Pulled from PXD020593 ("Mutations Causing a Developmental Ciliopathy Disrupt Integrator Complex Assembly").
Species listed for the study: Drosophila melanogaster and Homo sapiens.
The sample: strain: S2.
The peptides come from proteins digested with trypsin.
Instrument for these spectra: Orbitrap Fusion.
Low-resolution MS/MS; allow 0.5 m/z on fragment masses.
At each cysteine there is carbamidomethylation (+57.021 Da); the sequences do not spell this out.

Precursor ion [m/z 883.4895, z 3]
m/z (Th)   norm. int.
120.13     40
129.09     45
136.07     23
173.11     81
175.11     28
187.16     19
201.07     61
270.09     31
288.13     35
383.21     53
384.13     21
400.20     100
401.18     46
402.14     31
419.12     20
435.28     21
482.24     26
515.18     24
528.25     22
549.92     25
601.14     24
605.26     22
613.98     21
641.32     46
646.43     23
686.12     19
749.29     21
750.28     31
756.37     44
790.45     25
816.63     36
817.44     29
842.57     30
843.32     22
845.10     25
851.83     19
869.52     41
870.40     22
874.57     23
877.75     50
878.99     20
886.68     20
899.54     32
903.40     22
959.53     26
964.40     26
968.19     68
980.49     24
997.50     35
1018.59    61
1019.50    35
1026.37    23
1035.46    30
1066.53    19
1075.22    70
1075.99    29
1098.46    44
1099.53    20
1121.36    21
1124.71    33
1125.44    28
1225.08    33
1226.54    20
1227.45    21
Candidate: TVSLVLTHLANCIQTQLDLKPGAR - confident
Theoretical neutral mass: 2647.4480 Da | Precursor error: -0.5 ppm | Backbone bonds with an ion: 18 of 23 | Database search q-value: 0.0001 | Protein match: Serendipity locus protein delta (Sry-delta, P07664) | Organism: Drosophila melanogaster | Precursor neutral mass: 2647.447 Da | Order not fixed by the main ion series: T1-V2, N11-I13, P21-A23
Annotation:
- y1, 175.11
- y4, 400.20
- y5, 528.25
- y6, 641.32
- y7, 756.37
- y8, 869.52
- y8++, 435.28
- y9, 997.50
- y10, 1098.46
- y10++, 549.92
- y11, 1226.54
- y11++, 613.98
- y15++, 843.32
- y16++, 899.54
- y17++, 968.19
- y18++, 1018.59
- y19++, 1075.22
- y20++, 1124.71
- y22++, 1225.08
- b2, 201.07
- b3, 288.13
- b9, 964.40
- b10, 1035.46
- b20++, 1125.44
- y9-NH3, 980.49
- b3-H2O, 270.09
- b4-H2O, 383.21
- b5-H2O, 482.24
- b12-H2O++, 646.43
- a2, 173.11
- y13++ or y20+++, 750.28
- precursor-H2O+++, 877.75
- y8 M+1, 870.40
- y10 M+1, 1099.53